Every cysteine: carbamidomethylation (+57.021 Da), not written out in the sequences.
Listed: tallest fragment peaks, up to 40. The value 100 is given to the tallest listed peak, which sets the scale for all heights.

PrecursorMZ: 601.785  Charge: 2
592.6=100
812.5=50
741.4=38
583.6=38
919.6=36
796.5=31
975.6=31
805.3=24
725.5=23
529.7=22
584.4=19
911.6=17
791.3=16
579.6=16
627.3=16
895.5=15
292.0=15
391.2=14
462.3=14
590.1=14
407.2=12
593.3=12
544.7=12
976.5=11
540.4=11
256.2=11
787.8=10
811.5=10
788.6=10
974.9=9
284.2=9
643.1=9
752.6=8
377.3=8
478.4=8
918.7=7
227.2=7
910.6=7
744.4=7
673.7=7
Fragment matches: 292.0 [b3+]; 391.2 [b4+]; 462.3 [b5+]; 540.4 [y4+]; 592.6 [precursor-H2O++]; 627.3 [y5+]; 741.4 [y6+]; 812.5 [y7+]; 911.6 [y8+]
Putative peptide: SGFVANSFAM[Oxidation]R
Assignment confidence: firm
Molecular formula: C52H79N15O16S
Explained intensity: 37%
Bond coverage: 5 of 10
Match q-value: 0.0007
Protein: Uncharacterized protein (NWMN_0534, A0A0H3KB62)
Protein positions: 47-57
Taxon: Staphylococcus aureus

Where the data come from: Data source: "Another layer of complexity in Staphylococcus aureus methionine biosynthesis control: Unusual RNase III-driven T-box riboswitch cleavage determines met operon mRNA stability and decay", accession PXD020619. The biological source of the sample is Staphylococcus aureus subsp. aureus str. Newman. Conditions of this sample: strain: Newman; material: cells; medium: chemically defined medium without methionine; treatment: methionine addition after methionine deprivation; dose: 10 mM methionine. The sample was digested using trypsin. Fragment masses are of low resolution, good to about 0.5 m/z.